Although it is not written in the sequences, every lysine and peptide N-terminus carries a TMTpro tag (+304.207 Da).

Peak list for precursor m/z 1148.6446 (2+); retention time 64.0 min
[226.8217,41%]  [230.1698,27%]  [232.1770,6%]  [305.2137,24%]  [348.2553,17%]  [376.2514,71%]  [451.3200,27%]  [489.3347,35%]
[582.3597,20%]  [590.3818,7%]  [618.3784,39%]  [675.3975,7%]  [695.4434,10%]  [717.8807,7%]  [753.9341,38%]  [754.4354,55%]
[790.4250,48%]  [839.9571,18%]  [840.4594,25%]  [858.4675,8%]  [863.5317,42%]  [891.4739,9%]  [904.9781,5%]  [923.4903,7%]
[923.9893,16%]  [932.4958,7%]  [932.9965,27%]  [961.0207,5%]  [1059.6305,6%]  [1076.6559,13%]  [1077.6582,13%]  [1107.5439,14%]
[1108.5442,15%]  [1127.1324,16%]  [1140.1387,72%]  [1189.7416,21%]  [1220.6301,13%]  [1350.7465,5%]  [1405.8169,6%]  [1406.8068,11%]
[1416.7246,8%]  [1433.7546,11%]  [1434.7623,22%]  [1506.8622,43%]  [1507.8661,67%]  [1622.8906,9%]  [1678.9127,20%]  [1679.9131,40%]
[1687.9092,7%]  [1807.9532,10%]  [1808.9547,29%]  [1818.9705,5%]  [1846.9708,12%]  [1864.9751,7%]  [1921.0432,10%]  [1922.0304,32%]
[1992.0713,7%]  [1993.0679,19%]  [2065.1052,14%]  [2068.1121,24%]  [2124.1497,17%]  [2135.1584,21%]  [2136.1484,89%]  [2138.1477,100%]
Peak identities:
  451.3200 y1
  582.3597 y2
  695.4434 y3
  863.5317 y5
  1076.6559 y7
  1189.7416 y8
  1405.8169 y10
  1506.8622 y11
  753.9341 y11^2+
  1678.9127 y13
  839.9571 y13^2+
  1807.9532 y14
  1921.0432 y15
  961.0207 y15^2+
  376.2514 b1
  489.3347 b2
  618.3784 b3
  675.3975 b4
  790.4250 b5
  891.4739 b6
  1107.5439 b8
  1220.6301 b9
  1433.7546 b11
  923.4903 b15^2+
  1059.6305 y7-NH3
  1416.7246 b11-NH3
  348.2553 a1
  590.3818 a3
  1140.1387 parent-NH3^2+
  305.2137 tag ion
  754.4354 y11^2+ isotope
  840.4594 y13^2+ isotope
  1077.6582 y7 isotope
  1108.5442 b8 isotope
  1507.8661 y11 isotope
  1679.9131 y13 isotope
Rank 1: ALEGDTSEIGRPAIMK, 0.99
Mods: only the fixed ones
Chemical formula: C87[13C]14H172N22[15N]4O31S
Monoisotopic mass: 2295.2754 Da
Mass error: -0.3 ppm
Species: Bdellovibrio bacteriovorus
Neutral mass: 2295.275 Da
Order not shown by the fragments: S7-E8, G10-R11, P12-A13

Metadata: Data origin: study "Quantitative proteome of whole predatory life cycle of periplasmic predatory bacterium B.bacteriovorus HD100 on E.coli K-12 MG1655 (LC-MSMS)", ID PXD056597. Source species: Bdellovibrio bacteriovorus HD100. Sample details: strain: HD100 and K-12 MG1655; material: cell pellet; genotype: wild type; medium: Ca/HEPES buffer. For digestion, trypsin was used. The experiment used Orbitrap Fusion Lumos as its mass spectrometer.